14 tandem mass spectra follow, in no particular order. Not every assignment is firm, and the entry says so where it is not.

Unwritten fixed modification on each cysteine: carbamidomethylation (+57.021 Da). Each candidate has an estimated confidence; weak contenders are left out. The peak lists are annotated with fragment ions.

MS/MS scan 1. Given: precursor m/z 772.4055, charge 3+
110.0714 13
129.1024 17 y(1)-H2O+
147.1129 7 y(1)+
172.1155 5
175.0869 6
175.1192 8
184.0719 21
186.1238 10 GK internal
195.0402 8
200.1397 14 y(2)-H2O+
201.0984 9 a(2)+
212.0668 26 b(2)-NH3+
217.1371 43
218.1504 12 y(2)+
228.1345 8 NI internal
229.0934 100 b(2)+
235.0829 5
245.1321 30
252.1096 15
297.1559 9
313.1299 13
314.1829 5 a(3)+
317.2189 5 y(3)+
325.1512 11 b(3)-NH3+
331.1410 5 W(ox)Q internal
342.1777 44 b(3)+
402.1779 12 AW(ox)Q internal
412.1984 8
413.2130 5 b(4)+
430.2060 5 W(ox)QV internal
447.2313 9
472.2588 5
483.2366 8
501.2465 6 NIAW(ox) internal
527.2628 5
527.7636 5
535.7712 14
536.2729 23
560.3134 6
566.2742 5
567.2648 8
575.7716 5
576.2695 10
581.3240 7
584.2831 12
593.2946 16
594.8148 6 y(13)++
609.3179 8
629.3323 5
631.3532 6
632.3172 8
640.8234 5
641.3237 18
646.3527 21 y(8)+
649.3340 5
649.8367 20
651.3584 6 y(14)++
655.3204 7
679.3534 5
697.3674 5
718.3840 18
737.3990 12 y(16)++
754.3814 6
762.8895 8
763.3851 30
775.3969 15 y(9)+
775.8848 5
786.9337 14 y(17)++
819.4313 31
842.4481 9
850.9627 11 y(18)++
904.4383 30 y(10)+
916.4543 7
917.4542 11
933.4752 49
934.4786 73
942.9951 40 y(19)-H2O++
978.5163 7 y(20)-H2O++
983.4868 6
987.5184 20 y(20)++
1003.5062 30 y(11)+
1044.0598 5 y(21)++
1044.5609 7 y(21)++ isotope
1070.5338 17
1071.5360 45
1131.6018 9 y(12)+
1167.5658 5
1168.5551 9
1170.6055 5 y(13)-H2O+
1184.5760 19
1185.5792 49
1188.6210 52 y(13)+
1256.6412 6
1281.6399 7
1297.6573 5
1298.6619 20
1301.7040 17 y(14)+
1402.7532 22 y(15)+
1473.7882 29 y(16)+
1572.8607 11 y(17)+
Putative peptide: NNIAW(ox)QVATLGKVEEGGGGTVAK (0.99)
Mods: oxidation on W5 | Formula: C100H163N29O34 | Bonds covered: 17 of 22 | Precursor neutral mass: 2314.195 Da

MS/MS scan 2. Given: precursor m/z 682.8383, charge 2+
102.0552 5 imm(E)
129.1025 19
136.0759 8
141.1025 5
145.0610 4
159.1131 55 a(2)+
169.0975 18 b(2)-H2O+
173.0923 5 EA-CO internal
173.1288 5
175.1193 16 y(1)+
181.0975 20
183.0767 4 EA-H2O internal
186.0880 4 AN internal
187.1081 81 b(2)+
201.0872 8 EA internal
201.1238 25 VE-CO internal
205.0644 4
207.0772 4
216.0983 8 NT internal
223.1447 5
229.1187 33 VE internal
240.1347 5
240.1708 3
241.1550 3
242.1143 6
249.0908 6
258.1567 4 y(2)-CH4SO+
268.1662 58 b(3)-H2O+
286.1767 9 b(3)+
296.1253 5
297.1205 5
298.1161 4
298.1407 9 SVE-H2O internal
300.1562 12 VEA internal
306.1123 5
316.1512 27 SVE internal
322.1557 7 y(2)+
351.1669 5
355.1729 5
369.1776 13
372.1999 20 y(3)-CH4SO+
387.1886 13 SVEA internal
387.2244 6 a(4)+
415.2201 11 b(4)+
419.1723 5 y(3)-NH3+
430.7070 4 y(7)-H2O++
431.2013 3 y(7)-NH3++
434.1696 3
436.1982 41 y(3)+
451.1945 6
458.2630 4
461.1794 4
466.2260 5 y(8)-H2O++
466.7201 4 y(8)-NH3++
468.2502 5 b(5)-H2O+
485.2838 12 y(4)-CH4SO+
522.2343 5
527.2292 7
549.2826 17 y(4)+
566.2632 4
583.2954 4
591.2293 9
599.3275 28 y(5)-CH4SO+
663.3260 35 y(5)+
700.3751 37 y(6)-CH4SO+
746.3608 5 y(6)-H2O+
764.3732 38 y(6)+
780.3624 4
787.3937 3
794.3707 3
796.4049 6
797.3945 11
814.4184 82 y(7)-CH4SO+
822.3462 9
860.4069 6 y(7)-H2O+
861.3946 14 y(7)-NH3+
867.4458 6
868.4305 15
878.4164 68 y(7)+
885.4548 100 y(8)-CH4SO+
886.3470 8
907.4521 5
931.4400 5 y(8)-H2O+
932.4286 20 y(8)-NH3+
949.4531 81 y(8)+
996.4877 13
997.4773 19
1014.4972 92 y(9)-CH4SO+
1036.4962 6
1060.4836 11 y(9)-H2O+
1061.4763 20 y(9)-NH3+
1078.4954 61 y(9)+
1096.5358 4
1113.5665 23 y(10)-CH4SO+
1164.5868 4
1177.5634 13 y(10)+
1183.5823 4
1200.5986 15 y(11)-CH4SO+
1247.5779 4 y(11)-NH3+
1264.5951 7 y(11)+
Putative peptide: VSVEANTNINM(ox)R selected as M+1 (0.99)
Mods: oxidation on M11 | Formula: C54H94N18O21S | Bonds covered: 11 of 11 | Precursor neutral mass: 1363.662 Da (M+1 peak)

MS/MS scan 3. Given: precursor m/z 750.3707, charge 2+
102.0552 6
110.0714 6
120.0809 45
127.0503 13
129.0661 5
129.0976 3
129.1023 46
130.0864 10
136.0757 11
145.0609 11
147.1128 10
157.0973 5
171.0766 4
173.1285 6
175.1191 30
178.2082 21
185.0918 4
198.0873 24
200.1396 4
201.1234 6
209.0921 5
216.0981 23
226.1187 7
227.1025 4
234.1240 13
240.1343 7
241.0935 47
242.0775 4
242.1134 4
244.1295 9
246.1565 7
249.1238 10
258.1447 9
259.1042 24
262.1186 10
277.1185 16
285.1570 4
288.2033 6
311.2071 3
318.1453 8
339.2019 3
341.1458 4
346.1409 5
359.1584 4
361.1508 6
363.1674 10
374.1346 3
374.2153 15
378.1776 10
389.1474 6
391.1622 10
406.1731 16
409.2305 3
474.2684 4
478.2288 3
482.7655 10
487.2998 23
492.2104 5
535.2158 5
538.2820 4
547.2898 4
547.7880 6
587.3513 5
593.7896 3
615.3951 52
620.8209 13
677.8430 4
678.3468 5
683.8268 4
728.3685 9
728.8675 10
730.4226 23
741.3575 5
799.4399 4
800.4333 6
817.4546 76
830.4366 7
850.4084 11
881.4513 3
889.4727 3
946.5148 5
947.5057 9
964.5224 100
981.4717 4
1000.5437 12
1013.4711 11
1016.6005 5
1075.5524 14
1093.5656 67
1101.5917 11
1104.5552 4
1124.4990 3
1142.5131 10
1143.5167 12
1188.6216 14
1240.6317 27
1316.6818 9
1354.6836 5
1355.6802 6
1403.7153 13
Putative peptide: none found
Precursor neutral mass: 1498.727 Da

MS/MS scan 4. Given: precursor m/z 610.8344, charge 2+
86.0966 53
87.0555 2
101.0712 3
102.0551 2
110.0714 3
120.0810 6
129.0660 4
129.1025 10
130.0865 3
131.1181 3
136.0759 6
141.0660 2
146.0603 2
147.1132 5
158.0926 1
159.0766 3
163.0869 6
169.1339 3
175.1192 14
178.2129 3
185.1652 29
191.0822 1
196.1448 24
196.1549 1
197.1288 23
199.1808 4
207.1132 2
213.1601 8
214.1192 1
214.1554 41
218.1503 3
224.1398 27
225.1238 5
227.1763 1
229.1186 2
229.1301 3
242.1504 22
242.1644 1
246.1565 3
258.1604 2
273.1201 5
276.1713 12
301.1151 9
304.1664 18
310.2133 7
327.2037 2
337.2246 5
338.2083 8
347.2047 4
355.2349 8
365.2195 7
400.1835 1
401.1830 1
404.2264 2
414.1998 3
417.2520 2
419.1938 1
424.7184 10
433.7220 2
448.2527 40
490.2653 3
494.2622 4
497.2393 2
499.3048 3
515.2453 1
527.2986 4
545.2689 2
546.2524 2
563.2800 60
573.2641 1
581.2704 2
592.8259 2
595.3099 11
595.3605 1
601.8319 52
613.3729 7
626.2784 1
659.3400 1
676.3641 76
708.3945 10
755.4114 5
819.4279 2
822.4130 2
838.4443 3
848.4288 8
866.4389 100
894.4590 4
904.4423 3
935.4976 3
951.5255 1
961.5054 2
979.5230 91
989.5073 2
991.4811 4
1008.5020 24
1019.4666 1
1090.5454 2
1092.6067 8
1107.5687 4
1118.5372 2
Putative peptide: unidentified
Precursor neutral mass: 1219.654 Da

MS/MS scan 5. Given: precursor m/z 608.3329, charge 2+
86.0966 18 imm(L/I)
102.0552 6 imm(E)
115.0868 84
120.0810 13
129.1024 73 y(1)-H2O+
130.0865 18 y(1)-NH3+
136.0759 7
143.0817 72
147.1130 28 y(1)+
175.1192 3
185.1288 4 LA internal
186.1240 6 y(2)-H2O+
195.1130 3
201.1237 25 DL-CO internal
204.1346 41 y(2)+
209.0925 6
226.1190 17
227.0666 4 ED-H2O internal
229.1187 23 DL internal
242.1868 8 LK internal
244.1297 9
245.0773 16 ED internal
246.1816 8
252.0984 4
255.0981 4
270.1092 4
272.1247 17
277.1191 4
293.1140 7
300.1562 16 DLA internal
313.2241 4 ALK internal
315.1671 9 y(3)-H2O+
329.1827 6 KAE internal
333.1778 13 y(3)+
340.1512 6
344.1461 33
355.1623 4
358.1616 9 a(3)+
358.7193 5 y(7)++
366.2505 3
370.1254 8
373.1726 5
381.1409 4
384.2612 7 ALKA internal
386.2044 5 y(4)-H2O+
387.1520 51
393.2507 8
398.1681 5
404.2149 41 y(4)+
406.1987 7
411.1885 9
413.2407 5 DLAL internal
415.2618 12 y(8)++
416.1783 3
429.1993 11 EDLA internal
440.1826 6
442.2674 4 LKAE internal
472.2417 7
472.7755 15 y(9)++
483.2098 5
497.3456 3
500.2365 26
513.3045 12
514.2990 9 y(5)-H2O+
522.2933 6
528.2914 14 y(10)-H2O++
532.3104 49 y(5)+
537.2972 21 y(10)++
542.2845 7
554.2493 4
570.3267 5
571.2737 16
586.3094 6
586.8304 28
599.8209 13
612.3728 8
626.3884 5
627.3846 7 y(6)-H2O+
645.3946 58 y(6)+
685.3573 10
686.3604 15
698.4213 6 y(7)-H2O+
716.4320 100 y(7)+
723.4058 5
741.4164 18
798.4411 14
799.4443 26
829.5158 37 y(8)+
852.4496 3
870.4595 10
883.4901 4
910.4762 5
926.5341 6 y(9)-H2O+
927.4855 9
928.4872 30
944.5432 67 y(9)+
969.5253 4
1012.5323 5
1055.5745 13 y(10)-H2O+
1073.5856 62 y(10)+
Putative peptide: (ac)-VEDLALKAEGK selected as M+1 (0.90)
Mods: acetylation on the N-terminus | Formula: C53H91N13O19 | Bonds covered: 10 of 10 | Precursor neutral mass: 1214.651 Da (M+1 peak)

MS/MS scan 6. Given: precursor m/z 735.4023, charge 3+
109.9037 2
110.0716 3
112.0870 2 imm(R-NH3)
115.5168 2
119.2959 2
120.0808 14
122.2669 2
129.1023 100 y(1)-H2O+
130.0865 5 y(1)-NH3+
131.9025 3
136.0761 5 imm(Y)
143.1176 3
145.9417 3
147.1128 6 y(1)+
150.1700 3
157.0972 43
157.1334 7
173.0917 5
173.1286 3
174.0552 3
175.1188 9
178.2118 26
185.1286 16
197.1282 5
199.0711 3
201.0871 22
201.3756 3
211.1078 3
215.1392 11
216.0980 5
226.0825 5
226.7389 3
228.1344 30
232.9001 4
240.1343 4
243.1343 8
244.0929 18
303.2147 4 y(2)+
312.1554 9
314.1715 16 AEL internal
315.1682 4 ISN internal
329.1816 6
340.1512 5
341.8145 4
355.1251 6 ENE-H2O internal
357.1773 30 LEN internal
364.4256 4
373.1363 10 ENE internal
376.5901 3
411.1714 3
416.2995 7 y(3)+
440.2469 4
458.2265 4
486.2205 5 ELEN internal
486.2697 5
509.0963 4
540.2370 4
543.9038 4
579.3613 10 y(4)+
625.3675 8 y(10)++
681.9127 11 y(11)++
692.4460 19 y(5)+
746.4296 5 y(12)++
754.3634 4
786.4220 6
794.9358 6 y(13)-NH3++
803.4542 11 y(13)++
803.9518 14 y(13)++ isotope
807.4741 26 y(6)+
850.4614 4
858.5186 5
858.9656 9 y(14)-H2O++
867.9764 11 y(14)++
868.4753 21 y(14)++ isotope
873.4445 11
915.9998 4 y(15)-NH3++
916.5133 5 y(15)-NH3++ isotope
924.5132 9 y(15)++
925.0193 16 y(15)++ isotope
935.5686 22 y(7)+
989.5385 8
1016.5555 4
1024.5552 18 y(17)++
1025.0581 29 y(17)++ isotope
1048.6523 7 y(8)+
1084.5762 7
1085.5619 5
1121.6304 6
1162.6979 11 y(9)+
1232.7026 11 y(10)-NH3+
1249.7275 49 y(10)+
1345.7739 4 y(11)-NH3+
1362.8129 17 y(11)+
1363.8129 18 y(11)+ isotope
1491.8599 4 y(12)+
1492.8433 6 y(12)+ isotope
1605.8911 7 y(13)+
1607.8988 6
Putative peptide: (ac)-IAELENEISNLKDLYLRK selected as M+1 (0.65); or (ac)-IAELEN(deam)EISNLKDLYLRK (0.20)
Precursor neutral mass: 2203.185 Da (M+1 peak)

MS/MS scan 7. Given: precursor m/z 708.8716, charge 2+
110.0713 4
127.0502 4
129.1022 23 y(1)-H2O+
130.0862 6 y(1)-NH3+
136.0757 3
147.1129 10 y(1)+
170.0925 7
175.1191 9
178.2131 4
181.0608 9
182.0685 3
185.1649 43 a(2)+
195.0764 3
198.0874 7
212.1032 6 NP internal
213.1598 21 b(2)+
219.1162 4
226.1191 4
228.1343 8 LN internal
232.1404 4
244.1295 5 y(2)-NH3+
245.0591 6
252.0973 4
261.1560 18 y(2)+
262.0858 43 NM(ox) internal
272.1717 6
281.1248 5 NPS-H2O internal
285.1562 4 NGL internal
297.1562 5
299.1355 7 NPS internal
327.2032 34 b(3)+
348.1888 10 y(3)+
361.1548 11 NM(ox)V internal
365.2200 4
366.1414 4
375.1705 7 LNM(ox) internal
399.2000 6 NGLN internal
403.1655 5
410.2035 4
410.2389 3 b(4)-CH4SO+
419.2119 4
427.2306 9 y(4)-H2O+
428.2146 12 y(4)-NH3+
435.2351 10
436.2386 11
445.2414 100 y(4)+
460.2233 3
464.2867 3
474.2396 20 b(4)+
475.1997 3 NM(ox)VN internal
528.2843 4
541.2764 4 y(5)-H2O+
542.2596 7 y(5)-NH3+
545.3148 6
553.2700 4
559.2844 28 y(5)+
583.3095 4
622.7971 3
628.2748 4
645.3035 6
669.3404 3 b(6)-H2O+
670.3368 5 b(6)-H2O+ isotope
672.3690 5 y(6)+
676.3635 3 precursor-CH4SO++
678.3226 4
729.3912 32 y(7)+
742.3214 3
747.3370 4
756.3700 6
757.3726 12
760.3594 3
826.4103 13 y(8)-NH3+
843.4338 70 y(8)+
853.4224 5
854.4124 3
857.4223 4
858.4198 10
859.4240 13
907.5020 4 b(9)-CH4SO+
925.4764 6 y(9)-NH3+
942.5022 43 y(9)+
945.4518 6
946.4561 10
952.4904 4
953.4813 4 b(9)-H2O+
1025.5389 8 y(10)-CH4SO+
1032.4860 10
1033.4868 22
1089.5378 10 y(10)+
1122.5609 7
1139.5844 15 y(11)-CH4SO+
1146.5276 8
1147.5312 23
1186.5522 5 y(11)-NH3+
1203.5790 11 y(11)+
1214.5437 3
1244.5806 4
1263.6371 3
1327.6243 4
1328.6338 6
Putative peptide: VLNM(ox)VNGLNPSNK selected as M+1 (0.99)
Mods: oxidation on M4 | Formula: C59H102N18O20S | Bonds covered: 11 of 12 | Precursor neutral mass: 1415.729 Da (M+1 peak)

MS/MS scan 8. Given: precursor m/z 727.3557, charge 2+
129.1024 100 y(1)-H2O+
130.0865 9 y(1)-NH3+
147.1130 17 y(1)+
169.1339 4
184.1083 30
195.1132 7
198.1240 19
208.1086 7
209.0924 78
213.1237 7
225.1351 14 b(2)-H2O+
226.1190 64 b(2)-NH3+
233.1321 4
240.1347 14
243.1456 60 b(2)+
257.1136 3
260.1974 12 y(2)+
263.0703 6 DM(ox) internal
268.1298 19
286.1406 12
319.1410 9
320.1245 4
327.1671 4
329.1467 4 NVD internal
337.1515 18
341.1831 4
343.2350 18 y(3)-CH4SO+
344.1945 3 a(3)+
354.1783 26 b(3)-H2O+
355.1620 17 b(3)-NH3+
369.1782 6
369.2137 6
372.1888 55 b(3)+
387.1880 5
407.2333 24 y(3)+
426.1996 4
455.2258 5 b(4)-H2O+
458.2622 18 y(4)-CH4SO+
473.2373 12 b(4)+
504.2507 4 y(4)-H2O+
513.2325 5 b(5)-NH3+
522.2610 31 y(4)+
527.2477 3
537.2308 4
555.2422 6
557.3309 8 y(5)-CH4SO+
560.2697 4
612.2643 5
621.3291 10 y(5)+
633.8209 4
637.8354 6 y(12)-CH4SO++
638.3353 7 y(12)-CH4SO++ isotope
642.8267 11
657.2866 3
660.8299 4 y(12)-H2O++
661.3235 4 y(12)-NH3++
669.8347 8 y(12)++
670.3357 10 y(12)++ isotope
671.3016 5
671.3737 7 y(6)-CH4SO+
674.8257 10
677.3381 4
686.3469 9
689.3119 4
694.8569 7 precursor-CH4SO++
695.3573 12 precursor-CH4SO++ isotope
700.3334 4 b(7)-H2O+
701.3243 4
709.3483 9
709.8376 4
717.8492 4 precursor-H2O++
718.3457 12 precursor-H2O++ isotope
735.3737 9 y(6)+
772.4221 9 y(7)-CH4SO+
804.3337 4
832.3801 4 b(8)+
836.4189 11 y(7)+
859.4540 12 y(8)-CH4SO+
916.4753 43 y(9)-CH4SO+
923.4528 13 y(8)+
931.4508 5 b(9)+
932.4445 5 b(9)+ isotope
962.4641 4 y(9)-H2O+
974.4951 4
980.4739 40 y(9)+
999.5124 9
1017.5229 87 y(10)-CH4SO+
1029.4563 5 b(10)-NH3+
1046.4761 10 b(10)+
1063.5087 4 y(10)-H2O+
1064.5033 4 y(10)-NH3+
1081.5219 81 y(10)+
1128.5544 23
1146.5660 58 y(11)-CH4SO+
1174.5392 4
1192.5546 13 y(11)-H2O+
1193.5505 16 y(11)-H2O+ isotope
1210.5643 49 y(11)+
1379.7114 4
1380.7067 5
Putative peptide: NKETGSTNVDM(ox)LK selected as M+1 (0.99)
Mods: oxidation on M11 | Formula: C58H101N17O24S | Bonds covered: 12 of 12 | Precursor neutral mass: 1452.697 Da (M+1 peak)

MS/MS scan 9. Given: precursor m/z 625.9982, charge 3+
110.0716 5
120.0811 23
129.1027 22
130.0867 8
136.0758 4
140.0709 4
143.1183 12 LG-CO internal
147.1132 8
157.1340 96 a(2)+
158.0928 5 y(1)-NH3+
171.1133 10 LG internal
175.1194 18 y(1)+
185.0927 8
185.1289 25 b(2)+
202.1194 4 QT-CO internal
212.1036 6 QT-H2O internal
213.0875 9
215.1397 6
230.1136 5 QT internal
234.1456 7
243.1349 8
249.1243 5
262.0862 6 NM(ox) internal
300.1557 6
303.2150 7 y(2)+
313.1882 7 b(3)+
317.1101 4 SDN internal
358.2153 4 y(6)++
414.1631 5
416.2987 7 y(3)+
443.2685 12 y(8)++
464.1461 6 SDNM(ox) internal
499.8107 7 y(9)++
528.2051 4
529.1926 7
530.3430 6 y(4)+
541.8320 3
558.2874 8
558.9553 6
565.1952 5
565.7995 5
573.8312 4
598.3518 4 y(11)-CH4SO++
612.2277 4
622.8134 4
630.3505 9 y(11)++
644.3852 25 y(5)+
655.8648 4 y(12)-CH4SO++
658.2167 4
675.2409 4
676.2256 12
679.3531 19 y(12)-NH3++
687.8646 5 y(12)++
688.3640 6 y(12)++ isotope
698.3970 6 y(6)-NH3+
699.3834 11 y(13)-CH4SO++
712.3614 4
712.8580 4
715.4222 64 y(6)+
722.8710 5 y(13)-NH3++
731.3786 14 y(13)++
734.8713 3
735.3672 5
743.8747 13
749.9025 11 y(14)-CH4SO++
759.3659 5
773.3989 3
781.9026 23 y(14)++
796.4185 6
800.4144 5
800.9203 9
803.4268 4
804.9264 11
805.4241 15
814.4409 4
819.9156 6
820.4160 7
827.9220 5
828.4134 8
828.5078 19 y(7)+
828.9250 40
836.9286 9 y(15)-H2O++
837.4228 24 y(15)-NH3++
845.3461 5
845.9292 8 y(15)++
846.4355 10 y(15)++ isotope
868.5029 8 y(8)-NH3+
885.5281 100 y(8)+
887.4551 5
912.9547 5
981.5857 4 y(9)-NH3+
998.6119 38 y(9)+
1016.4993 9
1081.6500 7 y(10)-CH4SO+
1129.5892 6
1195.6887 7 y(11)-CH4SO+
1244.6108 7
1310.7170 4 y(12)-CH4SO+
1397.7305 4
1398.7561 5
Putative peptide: AIQTSDNM(ox)LGIANNLKR selected as M+1 (0.99)
Mods: oxidation on M8 | Formula: C77H135N25O27S | Bonds covered: 14 of 16 | Precursor neutral mass: 1874.973 Da (M+1 peak)

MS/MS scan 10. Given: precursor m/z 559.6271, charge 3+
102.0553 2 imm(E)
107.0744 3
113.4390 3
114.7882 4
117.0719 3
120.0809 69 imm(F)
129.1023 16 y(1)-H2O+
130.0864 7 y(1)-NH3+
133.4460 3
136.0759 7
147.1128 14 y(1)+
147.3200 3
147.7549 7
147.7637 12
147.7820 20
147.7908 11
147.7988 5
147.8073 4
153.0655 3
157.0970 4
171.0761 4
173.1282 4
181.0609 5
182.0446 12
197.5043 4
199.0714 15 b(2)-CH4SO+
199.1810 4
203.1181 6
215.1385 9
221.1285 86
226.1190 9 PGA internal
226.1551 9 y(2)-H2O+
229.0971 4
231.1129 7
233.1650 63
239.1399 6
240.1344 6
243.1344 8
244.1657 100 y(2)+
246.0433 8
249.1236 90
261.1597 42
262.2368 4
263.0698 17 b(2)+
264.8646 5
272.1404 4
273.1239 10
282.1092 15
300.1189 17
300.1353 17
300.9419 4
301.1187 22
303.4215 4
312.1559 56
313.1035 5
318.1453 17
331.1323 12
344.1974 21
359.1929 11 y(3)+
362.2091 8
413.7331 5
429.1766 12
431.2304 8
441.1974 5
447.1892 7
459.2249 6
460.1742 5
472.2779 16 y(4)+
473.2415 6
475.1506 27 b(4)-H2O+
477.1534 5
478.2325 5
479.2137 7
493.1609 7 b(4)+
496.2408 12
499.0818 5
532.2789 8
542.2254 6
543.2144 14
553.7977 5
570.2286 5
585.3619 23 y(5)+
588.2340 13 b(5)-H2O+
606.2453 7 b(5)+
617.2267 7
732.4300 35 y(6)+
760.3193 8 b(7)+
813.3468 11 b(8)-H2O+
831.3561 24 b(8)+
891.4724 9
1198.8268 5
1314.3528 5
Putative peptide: DM(ox)ETLPGAIFIIDPK selected as M+1 (0.99)
Mods: oxidation on M2 | Formula: C76H122N16O24S | Bonds covered: 11 of 14 | Precursor neutral mass: 1675.859 Da (M+1 peak)

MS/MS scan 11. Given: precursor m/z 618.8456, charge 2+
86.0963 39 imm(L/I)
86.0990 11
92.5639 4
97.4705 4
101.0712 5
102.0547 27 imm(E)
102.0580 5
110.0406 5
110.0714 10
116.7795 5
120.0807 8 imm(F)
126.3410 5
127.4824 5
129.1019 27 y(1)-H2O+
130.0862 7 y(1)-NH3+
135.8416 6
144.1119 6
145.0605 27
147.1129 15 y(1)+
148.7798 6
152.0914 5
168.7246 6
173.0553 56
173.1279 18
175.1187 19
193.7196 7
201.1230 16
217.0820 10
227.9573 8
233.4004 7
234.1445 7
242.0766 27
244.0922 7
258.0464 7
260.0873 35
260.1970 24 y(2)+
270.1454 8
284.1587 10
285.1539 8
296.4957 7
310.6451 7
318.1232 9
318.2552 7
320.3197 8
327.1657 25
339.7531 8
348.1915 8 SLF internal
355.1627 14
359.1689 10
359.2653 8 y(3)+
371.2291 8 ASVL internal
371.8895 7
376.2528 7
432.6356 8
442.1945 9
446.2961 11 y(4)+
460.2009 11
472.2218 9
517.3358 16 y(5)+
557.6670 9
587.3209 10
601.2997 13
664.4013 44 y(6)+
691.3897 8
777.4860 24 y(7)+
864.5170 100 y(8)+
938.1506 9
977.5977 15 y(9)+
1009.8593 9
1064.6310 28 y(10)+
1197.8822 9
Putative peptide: (ac)-ESISLFASVLK selected as M+1 (0.90)
Mods: acetylation on the N-terminus | Formula: C57H94N12O18 | Bonds covered: 10 of 10 | Precursor neutral mass: 1235.677 Da (M+1 peak)

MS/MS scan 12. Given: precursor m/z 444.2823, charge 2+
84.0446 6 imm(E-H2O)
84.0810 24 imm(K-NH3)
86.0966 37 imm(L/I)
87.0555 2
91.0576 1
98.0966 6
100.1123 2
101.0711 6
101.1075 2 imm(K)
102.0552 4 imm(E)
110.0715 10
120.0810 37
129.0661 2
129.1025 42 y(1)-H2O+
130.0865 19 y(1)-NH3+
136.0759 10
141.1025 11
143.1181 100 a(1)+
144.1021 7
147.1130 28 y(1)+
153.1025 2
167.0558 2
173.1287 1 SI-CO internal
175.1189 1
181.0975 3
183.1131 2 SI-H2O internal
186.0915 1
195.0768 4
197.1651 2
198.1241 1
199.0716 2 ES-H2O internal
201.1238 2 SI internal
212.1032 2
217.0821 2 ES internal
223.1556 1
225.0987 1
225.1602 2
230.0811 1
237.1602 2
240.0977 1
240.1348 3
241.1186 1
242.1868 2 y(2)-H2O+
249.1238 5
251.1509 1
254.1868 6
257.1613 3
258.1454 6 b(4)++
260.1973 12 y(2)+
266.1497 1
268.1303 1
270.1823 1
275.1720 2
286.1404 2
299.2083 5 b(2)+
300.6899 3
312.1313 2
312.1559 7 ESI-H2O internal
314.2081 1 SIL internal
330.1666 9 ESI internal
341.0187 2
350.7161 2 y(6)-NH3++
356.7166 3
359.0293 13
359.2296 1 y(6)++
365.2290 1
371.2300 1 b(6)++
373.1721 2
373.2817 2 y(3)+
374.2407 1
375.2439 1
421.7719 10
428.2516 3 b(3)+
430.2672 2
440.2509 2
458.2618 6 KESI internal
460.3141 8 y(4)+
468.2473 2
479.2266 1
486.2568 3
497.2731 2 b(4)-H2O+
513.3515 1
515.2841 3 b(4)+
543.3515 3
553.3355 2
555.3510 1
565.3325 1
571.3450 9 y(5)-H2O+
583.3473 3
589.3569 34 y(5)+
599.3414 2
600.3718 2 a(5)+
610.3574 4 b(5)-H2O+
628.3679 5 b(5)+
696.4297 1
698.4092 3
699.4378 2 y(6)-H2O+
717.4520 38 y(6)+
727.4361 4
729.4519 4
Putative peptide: (ac)-KKESILK (0.99)
Mods: acetylation on the N-terminus | Formula: C40H74N10O12 | Bonds covered: 6 of 6 | Precursor neutral mass: 886.550 Da

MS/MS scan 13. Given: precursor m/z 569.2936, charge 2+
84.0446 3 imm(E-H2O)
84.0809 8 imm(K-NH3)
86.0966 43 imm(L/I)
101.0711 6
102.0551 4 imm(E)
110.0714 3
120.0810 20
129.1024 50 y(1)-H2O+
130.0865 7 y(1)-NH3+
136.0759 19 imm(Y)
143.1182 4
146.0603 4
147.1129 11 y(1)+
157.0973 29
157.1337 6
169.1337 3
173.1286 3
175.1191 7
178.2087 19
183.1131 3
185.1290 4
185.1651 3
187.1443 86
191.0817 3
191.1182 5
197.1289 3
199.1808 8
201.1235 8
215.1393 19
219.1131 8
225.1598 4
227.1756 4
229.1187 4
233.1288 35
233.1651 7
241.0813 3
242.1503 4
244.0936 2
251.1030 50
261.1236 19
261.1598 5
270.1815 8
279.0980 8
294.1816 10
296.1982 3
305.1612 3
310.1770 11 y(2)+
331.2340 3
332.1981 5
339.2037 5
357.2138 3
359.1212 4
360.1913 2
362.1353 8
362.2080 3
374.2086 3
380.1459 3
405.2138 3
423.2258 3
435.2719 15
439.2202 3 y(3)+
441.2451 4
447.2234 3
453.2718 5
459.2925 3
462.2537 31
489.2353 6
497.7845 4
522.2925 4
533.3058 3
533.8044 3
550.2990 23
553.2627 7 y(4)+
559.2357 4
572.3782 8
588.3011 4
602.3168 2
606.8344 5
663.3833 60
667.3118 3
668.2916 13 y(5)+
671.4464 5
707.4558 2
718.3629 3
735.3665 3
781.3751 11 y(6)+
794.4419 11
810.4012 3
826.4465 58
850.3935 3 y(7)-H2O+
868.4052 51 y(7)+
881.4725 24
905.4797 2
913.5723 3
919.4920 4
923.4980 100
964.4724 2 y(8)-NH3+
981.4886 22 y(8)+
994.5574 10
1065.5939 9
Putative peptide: (ac)-LLSLDNEYK selected as M+1 (0.90)
Mods: acetylation on the N-terminus | Formula: C51H81N11O18 | Bonds covered: 8 of 8 | Precursor neutral mass: 1136.573 Da (M+1 peak)

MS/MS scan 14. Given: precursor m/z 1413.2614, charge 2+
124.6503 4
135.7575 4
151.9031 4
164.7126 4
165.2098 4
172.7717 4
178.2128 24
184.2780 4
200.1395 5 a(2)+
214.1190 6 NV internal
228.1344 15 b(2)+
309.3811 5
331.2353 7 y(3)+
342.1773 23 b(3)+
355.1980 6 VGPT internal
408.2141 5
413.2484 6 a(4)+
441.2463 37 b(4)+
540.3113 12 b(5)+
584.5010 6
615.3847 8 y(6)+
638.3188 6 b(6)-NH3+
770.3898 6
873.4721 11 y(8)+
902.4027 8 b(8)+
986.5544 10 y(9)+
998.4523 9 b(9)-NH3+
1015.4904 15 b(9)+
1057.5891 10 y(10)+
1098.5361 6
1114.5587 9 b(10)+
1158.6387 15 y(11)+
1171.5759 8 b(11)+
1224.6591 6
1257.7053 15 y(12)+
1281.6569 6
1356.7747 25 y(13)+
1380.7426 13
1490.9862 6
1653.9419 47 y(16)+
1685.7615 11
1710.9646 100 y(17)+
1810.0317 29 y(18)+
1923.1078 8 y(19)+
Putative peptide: NINVVDSCLVGPTVVVTALEEANVIAK selected as M+1 (0.99)
Mods: only the fixed ones | Formula: C123H210N32O41S | Bonds covered: 16 of 26 | Precursor neutral mass: 2824.508 Da (M+1 peak)

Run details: Derived from Borreliella burgdorferi. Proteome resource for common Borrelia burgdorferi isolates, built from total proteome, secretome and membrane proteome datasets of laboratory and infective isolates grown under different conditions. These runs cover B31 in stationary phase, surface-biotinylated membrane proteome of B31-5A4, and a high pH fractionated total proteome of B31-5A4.